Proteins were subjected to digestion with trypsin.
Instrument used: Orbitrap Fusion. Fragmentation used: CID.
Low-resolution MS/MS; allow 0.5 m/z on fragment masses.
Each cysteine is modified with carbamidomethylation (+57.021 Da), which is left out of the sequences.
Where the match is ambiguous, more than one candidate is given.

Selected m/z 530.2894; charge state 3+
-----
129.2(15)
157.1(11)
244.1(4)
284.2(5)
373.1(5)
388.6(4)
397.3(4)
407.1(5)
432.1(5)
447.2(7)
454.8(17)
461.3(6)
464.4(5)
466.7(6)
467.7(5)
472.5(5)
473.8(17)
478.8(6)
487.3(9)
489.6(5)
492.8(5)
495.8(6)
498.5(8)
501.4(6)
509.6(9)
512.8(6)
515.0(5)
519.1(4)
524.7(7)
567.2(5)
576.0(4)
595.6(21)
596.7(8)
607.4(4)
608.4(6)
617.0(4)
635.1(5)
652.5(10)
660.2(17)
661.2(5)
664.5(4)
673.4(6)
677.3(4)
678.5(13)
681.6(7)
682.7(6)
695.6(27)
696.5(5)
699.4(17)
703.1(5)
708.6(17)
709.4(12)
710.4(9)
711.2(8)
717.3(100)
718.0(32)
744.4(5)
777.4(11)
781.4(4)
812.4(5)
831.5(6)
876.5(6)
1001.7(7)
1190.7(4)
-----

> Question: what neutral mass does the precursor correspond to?
1587.846 Da; that is (m/z − 1.00728) times 3.

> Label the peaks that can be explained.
[(717.3, "y13++"), (595.6, "y11++"), (660.2, "y12++"), (129.2, "a2+ or y1-H2O+"), (157.1, "b2+"), (487.3, "b5+"), (1001.7, "y9+"), (608.4, "b12++"), (831.5, "y7+"), (501.4, "y9++"), (744.4, "y6+")]

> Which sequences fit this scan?
GVNESTGLSLEQVKK (prob. 0.99)